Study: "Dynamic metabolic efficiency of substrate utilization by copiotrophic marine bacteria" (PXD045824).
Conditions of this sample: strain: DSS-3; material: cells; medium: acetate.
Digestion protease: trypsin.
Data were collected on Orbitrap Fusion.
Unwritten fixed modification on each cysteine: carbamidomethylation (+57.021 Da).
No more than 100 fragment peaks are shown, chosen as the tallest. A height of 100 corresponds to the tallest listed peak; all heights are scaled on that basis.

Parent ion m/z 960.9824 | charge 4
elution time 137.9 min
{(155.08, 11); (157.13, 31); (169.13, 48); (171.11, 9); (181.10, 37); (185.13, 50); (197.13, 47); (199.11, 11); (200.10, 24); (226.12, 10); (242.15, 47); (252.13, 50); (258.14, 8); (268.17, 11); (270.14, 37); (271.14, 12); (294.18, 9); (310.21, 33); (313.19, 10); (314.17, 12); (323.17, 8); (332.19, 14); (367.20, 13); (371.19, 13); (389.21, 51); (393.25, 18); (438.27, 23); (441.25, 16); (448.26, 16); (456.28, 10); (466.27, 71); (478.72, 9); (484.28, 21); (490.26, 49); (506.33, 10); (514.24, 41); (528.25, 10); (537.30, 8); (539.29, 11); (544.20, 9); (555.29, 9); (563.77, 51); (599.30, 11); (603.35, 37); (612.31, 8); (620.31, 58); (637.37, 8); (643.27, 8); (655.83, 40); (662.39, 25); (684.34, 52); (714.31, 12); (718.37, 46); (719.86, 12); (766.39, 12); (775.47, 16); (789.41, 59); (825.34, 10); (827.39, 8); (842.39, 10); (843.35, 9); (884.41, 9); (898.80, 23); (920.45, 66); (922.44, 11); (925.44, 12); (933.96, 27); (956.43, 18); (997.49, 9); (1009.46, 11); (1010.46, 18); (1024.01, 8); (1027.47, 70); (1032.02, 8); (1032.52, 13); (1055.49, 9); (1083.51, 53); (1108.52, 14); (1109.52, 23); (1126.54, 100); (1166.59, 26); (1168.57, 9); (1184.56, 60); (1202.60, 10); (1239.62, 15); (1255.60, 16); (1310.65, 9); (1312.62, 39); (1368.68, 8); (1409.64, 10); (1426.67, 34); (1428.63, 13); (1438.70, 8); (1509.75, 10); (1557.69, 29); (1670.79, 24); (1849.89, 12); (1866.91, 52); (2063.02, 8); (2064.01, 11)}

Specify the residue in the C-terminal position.
That is lysine (K).

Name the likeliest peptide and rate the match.
ALEGLDDQNAVLAGAAPTAPVPVLMNGATYMADLTGGQK (99%)

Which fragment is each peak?
a2 157.13
internal PV-CO 169.13
internal GL 171.11
internal PT-H2O 181.10
b2 185.13
internal PV 197.13
internal PT 199.11
internal AGA 200.10
internal LAG 242.15
internal APT-H2O 252.13
y2-NH3 258.14
internal APV 268.17
internal APT 270.14
internal AGAA 271.14
internal PVP 294.18
internal PVL 310.21
internal LAGA 313.19
b3 314.17
y3 332.19
internal PTAP 367.20
b4 371.19
y4 389.21
internal PVPV 393.25
internal PVLM 441.25
a5 456.28
b5-H2O 466.27
b5 484.28
y5 490.26
internal PVPVL 506.33
b6 599.30
y6 603.35
internal PVLMNG 612.31
internal PVPVLM 637.37
y7 718.37
y8 789.41
y16-NH3++ 827.39
b8 842.39
y9 920.45
y18-NH3++ 925.44
y18++ 933.96
b9 956.43
b10-H2O 1009.46
b10 1027.47
y20++ 1032.02
y20++ iso1 1032.52
y10 1083.51
b11-H2O 1108.52
b11 1126.54
y23++ 1166.59
y11 1184.56
b12 1239.62
y12 1255.60
b13 1310.65
y13 1312.62
y14-NH3 1409.64
y14 1426.67
b16 1509.75
y15 1557.69
y16 1670.79
y18-NH3 1849.89
y18 1866.91
y20 2063.02
y20 iso1 2064.01